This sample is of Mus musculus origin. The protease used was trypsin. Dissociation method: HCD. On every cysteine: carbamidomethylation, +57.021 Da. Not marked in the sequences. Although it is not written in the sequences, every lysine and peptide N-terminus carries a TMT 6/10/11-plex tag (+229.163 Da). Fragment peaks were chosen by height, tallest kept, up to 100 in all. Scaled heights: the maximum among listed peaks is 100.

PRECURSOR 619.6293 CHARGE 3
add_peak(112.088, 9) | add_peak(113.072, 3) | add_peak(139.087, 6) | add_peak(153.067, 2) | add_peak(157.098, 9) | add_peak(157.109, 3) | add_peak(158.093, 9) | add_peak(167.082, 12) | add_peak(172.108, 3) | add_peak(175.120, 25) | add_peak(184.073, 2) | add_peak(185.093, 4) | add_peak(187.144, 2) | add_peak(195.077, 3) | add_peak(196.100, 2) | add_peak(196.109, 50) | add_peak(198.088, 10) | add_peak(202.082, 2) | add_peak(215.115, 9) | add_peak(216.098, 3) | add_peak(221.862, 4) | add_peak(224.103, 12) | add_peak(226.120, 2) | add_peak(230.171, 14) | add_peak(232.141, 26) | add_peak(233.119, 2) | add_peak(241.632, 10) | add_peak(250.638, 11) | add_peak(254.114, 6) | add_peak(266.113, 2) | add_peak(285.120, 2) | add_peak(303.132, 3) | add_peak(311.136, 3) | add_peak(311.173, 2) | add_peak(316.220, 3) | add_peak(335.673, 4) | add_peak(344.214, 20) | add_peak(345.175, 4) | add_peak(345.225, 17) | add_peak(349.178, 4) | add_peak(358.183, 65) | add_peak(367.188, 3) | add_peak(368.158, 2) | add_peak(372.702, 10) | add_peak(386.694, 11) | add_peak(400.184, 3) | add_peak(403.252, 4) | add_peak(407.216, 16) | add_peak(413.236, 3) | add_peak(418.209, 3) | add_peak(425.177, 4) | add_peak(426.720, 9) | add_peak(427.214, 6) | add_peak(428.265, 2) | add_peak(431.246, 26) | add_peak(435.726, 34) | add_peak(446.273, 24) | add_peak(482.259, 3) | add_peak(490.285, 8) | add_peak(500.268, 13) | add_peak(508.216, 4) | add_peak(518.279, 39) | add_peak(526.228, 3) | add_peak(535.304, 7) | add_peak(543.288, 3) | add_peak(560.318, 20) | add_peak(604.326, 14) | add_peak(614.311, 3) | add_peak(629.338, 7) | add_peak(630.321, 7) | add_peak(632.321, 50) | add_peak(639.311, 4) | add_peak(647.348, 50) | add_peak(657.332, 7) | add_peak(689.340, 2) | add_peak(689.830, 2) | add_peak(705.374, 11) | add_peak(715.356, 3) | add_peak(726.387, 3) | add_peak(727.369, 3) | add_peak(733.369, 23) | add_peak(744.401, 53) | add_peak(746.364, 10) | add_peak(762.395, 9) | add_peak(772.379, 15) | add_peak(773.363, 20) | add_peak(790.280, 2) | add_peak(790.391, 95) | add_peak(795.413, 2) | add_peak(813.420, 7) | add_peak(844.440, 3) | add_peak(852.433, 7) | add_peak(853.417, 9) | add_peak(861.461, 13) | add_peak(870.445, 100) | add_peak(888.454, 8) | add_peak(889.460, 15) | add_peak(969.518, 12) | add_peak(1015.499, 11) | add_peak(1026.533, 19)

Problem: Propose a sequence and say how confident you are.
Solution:
1) NSSNTGVGS(+79.97)PSNTIGR	confident, 99%

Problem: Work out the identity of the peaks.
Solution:
- 112.088: imm R-NH3
- 157.098: internal-GV
- 157.109: y1-H2O
- 158.093: y1-NH3
- 167.082: internal-PS-H2O
- 175.120: y1
- 184.073: internal-SN-H2O
- 185.093: internal-PS
- 198.088: internal-NT-H2O
- 202.082: internal-SN
- 215.115: y2-NH3
- 216.098: internal-NT
- 230.171: tag ion
- 232.141: y2
- 285.120: internal-SNT-H2O
- 303.132: internal-SNT
- 316.220: a1
- 344.214: b1
- 345.225: y3
- 372.702: y7++
- 400.184: internal-PSNT
- 403.252: a2
- 407.216: y8-H3PO4++
- 413.236: b2-H2O
- 428.265: y4-H2O
- 431.246: b2
- 435.726: y9-H3PO4++
- 446.273: y4
- 490.285: a3
- 500.268: b3-H2O
- 518.279: b3
- 543.288: y5-NH3
- 560.318: y5
- 604.326: a4
- 614.311: b4-H2O
- 629.338: y6-H2O
- 630.321: y6-NH3
- 632.321: b4
- 647.348: y6
- 705.374: a5
- 715.356: b5-H2O
- 726.387: y7-H2O
- 727.369: y7-NH3
- 733.369: b5
- 744.401: y7
- 762.395: a6
- 772.379: b6-H2O
- 773.363: b6-NH3
- 790.391: b6
- 813.420: y8-H3PO4
- 861.461: a7
- 870.445: y9-H3PO4
- 889.460: b7
- 969.518: y10-H3PO4
- 1015.499: b9-H3PO4
- 1026.533: y11-H3PO4

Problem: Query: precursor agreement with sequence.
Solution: The m/z calculates to 619.6282, so the error is +1.7 ppm.

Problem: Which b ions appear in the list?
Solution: b1, b2, b3, b4, b5, b6 and b7.

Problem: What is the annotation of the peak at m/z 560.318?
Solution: m/z 560.318 is identified as y5, representing the last 5 residues (NTIGR), charge 1+.

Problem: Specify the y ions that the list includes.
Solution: y1, y2, y3, y4, y5, y6 and y7.